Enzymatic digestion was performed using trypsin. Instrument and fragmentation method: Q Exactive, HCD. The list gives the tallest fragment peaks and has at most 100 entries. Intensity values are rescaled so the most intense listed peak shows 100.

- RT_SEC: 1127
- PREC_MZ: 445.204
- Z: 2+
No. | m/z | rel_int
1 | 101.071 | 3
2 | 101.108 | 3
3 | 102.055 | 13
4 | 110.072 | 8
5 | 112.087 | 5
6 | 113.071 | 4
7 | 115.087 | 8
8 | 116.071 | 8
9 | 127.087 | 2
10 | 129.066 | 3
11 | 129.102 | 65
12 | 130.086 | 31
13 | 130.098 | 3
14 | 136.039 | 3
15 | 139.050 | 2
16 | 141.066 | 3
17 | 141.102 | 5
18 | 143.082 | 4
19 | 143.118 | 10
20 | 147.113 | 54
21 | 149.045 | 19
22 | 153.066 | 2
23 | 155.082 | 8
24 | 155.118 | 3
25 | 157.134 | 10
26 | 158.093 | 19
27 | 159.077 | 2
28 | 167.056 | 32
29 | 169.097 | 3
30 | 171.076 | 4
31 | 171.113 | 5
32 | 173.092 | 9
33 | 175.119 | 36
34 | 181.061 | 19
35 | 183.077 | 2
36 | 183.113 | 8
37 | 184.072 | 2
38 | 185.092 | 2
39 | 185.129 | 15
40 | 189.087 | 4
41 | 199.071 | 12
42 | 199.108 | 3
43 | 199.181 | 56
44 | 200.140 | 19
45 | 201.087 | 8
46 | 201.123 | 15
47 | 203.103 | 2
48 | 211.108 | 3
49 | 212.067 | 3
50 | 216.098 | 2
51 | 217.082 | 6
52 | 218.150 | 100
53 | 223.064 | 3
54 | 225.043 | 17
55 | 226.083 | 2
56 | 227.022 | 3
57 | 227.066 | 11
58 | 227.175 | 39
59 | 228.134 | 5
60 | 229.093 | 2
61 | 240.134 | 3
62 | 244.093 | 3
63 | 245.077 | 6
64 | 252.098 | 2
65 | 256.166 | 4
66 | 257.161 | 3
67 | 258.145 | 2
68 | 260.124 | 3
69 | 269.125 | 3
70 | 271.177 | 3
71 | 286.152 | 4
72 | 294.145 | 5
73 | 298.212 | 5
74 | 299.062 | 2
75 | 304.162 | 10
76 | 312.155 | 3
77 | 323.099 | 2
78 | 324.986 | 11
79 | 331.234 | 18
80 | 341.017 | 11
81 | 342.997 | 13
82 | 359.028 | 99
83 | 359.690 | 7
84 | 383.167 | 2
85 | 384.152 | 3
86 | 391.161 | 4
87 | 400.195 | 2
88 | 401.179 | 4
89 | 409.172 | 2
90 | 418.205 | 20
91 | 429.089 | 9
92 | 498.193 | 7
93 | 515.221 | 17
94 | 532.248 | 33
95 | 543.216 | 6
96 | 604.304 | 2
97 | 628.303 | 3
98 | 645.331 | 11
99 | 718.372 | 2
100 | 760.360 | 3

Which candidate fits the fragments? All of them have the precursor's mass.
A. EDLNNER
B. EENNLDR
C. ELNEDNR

The answer is EDLNNER, option A. The b and y ion matches total 7 for A, 2 for B and 2 for C.

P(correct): 99%
Fragment ions:
102.055,a1
112.087,imm. R-NH3
158.093,y1-NH3
175.119,y1
217.082,a2
227.066,b2-H2O
245.077,b2
286.152,y2-H2O
304.162,y2
400.195,y3-H2O
401.179,y3-NH3
418.205,y3
515.221,y4-NH3
532.248,y4
628.303,y5-NH3
645.331,y5
760.360,y6